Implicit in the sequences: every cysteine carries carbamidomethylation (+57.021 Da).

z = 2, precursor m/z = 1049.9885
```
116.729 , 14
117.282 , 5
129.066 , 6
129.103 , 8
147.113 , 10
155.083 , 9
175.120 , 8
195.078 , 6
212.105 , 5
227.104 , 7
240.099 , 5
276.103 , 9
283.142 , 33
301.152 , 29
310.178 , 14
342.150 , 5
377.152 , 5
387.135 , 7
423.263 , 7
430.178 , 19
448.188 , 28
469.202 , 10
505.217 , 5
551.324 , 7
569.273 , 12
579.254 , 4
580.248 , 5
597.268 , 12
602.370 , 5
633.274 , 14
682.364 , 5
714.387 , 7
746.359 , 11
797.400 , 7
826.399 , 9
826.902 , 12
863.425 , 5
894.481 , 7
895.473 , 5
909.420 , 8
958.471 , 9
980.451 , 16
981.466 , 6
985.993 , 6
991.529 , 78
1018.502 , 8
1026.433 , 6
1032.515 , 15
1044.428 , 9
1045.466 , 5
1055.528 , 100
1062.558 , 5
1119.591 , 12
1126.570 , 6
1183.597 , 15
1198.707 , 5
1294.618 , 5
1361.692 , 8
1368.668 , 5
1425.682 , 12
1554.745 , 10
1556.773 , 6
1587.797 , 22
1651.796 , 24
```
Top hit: ATQM(+15.99)PEGGQGAPPM(+15.99)YQLYK
Certainty: confident, 99%
Runners-up: none close
Formula: C91H139N23O30S2
Calculated monoisotopic mass: 2097.9500 Da
Error: +5.9 ppm
Matched intensity: 75%
Backbone bonds with an ion: 14 of 18
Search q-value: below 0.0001
Species: Homo sapiens
Observed mass: 2097.962 Da
What each peak is: y8 (1055.53), y8-64 (991.53), b3-18 (283.14), b3 (301.15), b4 (448.19), y15 (1651.80), y15-64 (1587.80), b4-18 (430.18), b11-64 (980.45), y10 (1183.60), internal PPM(+15.99)YQ (633.27), y2 (310.18), y15^2+ 13C (826.90), y13 (1425.68), y10-64 (1119.59), internal PPM(+15.99)YQL (746.36), y14 (1554.75), y1 (147.11), y7 (958.47), y15^2+ (826.40), internal QM(+15.99) (276.10), b2-18 (155.08), y13-64 (1361.69), y1-18 (129.10), y5 (714.39), internal PE (227.10), y3 (423.26), y7-64 (894.48), y4 (551.32), internal GA (129.07), b11-18 (1026.43), y9 (1126.57), internal TQM(+15.99) (377.15), y12 (1368.67), internal PPM(+15.99)Y (505.22), y11-17 (1294.62), internal PPM(+15.99) (342.15)

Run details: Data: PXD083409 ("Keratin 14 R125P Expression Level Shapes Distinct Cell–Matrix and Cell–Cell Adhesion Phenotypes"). Derived from Homo sapiens. Experimental condition: material: integrin adhesion complexes from keratinocytes; time: 72 h culture; extract: DTBP-crosslinked integrin adhesion complex isolation, in-gel trypsin digestion. Digestion enzyme: trypsin. Spectra were acquired on Q Exactive HF.